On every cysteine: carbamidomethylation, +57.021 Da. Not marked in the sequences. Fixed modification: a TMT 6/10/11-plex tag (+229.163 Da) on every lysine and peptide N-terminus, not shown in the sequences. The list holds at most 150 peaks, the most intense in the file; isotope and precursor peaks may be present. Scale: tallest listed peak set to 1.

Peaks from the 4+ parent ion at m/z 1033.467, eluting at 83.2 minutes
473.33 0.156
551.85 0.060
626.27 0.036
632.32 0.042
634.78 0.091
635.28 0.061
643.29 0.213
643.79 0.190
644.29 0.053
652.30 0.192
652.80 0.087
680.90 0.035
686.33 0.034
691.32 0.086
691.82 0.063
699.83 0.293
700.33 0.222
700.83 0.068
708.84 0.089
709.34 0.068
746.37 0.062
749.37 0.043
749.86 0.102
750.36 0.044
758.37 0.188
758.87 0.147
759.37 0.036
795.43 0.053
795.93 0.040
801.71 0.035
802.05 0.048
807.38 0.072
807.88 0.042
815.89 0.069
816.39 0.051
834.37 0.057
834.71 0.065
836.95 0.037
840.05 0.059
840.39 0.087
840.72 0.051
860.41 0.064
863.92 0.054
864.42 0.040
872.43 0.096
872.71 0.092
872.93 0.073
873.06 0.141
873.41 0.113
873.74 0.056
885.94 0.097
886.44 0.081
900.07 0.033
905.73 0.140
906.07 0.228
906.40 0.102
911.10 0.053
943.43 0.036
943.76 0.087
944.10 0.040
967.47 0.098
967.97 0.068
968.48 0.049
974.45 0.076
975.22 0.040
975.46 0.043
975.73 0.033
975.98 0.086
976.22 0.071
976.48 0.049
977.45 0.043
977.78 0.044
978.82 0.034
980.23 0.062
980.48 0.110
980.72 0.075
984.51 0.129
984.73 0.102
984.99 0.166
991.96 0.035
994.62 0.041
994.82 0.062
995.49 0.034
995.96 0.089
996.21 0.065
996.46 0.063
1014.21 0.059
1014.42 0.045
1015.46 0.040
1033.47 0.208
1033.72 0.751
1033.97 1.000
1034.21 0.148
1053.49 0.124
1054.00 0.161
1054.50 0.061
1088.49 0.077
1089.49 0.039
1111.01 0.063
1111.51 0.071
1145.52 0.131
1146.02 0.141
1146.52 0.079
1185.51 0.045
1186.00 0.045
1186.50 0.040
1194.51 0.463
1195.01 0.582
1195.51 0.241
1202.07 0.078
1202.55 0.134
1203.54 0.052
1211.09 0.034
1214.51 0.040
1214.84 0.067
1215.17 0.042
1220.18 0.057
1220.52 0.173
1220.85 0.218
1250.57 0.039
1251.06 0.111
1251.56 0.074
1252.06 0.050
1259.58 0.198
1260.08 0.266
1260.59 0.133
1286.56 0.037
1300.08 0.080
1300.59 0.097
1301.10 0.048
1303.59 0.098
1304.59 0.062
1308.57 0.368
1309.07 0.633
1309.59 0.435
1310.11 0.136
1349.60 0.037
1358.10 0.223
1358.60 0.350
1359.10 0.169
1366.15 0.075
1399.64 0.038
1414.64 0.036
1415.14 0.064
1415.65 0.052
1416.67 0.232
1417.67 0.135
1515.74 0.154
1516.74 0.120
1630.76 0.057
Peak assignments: 473.33 [y2]; 551.85 [y6++]; 680.90 [y8++]; 795.43 [y10++]; 885.94 [y11++]; 967.47 [y12++]; 1053.49 [y14++]; 1111.01 [y15++]; 1194.51 [y16++]; 834.37 [y17+++]; 1308.57 [y18++]; 872.71 [y18+++]; 1358.10 [y19++]; 905.73 [y19+++]; 1414.64 [y20++]; 943.43 [y20+++]; 632.32 [b4]; 746.37 [b5]; 860.41 [b6]; 974.45 [b7]; 1088.49 [b8]; 1202.55 [b9]; 1303.59 [b10]; 1416.67 [b11]; 1515.74 [b12]; 1630.76 [b13]; 836.95 [y11-H3PO4++]; 1145.52 [y16-H3PO4++]; 1202.07 [y17-H3PO4++]; 1259.58 [y18-H3PO4++]; 1349.60 [y19-NH3++]; 1185.51 [b9-NH3]; 1286.56 [b10-NH3]; 1399.64 [b11-NH3]; 1033.47 [precursor++++]; 795.93 [y10++ M+1]; 834.71 [y17+++ M+1]; 886.44 [y11++ M+1]; 906.07 [y19+++ M+1]; 906.40 [y19+++ M+2]; 943.76 [y20+++ M+1]; 944.10 [y20+++ M+2]; 967.97 [y12++ M+1]; 975.46 [b7 M+1]; 1033.72 [precursor++++ M+1]; 1033.97 [precursor++++ M+2]; 1034.21 [precursor++++ M+3]; 1054.00 [y14++ M+1]; 1054.50 [y14++ M+2]; 1089.49 [b8 M+1]; 1111.51 [y15++ M+1]; 1146.02 [y16-H3PO4++ M+1]; 1146.52 [y16-H3PO4++ M+2]; 1186.50 [b9-NH3 M+1]; 1195.01 [y16++ M+1]; 1195.51 [y16++ M+2]; 1260.08 [y18-H3PO4++ M+1]; 1260.59 [y18-H3PO4++ M+2]; 1304.59 [b10 M+1]; 1309.07 [y18++ M+1]; 1358.60 [y19++ M+1]; 1359.10 [y19++ M+2]; 1415.14 [y20++ M+1]; 1415.65 [y20++ M+2]; 1417.67 [b11 M+1]; 1516.74 [b12 M+1]
Putative peptide: NSSNNNNNNTIVDIS(ph)DGDYT(ph)NDEEGTNKPK
Estimated confidence: 0.98
Modifications: phosphorylation on S15 and phosphorylation on T20
Intensity explained: 58%
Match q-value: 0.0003
From protein: Putative amino acid transporter AAT1 (AAT1, C6KTD0)
Protein positions: 126-155
Organism: Plasmodium falciparum
Order not fixed by the main ion series: N1-N4, G17-D18, N21-D22, G25-K28, P29-K30

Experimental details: Organism(s): Plasmodium falciparum 3D7. Sample details: strain: 3D7 DiCre PP7-HA:loxP; material: schizonts (saponin-lysed parasite pellet); medium: RPMI 1640 with Albumax II in human erythrocytes; extract: SMOAC phosphopeptide enrichment, basic reversed-phase fractionation; tmt channels: vehicle (DMSO) vs rapamycin-induced PP7 disruption, 5 each; fraction: fraction 4. Enzyme: trypsin. Instrument: Orbitrap Eclipse, CID.